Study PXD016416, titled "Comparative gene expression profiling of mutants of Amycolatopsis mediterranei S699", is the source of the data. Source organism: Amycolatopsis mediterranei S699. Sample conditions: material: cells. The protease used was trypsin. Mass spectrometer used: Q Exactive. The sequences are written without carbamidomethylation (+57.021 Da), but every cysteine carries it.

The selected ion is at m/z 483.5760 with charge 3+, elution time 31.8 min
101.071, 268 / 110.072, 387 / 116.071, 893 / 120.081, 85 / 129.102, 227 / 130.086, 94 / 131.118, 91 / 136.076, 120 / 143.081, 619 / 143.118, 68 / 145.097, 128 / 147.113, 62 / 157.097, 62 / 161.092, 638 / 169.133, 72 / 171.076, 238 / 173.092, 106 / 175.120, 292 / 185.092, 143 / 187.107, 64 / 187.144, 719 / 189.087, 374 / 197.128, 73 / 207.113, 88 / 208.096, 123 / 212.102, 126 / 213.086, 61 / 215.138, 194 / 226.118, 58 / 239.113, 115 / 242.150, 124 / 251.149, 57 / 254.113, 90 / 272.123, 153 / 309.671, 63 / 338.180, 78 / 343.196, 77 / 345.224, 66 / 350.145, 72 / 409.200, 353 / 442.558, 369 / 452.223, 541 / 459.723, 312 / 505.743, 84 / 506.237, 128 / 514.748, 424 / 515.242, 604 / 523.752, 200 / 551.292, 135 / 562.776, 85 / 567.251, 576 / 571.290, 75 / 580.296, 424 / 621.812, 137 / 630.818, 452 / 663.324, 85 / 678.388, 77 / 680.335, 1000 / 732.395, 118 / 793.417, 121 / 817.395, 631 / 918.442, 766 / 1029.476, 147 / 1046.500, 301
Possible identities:
#1 STTLQTHLDNYR (0.99)
PTMs: none; Theoretical neutral mass: 1447.7056 Da; Precursor error: +0.4 ppm; Intensity explained: 70%; Backbone bonds with an ion: 10 of 11
Identified fragments: 175.120 -> y1; 338.180 -> y2; 452.223 -> y3; 567.251 -> y4; 680.335 -> y5; 817.395 -> y6; 409.200 -> y6^2+; 918.442 -> y7; 459.723 -> y7^2+; 1046.500 -> y8; 523.752 -> y8^2+; 580.296 -> y9^2+; 630.818 -> y10^2+; 189.087 -> b2; 1029.476 -> y8-17; 514.748 -> y8-18^2+; 515.242 -> y8-17^2+; 571.290 -> y9-18^2+; 621.812 -> y10-18^2+; 171.076 -> b2-18; 272.123 -> b3-18; 161.092 -> a2; 187.144 -> int TL-28; 197.128 -> int TL-18; 215.138 -> int TL; 239.113 -> int TH; 242.150 -> int LQ; 251.149 -> int HL; 343.196 -> int TLQ; 101.071 -> immonium Q; 110.072 -> immonium H; 136.076 -> immonium Y